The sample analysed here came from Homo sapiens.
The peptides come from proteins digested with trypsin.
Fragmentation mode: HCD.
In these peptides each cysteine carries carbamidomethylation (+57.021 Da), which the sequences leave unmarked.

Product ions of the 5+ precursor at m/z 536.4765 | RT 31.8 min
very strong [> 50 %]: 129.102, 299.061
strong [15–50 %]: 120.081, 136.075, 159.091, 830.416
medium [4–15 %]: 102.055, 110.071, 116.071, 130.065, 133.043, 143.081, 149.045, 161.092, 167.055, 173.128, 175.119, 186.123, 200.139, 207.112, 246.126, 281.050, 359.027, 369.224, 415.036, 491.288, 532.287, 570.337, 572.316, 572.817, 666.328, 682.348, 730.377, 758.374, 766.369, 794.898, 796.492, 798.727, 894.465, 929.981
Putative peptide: VGKDSFWAKAEKEEENRRLEEK
ID confidence: 90%
Chemical formula: C116H184N34O39
Calculated monoisotopic mass: 2677.3460 Da
Error: +0.0 ppm
Backbone bonds with an ion: 8 of 21
Source protein: Drebrin-like protein (DBNL, Q9UJU6)
Location: 174-195
Measured neutral mass: 2677.346 Da
What each peak is:
102.06,imm(E)
120.08,imm(F)
129.10,a2
159.09,imm(W)
186.12,internal GK
200.14,internal AK
666.33,y10(2+)
682.35,y16(3+)
730.38,y11(2+)
794.90,y12(2+)
798.73,y19(3+)
830.42,y13(2+)
894.47,y14(2+)
929.98,y15(2+)